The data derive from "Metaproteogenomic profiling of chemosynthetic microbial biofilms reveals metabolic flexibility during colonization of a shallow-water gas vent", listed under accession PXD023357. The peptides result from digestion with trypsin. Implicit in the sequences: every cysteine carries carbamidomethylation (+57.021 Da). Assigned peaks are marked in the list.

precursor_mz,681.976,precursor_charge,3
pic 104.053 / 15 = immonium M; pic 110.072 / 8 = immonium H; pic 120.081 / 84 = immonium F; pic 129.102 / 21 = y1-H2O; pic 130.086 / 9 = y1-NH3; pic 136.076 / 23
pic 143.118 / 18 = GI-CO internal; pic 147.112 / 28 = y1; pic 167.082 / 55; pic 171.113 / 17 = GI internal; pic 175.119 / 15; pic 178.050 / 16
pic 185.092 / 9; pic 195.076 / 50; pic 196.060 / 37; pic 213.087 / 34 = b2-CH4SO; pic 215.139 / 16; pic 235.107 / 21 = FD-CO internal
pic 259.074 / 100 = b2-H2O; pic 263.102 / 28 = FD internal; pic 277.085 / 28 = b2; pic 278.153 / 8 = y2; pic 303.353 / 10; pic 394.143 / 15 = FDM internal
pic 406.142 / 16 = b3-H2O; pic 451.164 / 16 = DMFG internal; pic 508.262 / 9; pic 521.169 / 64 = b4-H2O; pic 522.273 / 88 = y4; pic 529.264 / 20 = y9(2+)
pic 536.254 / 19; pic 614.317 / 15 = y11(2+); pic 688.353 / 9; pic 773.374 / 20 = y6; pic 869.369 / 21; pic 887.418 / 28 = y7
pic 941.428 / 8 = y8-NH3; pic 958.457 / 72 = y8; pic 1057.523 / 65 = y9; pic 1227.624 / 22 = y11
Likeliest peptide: EM[+15.9949]FDMFGIVANNHPFMK - 99%
Monoisotopic mass: 2042.9053 Da
Explained intensity: 75%
Bond coverage: 9 of 16
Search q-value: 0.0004
Residues the ladder does not order: E1-M2, F3-F6, G7-I8, N12-H13, P14-F15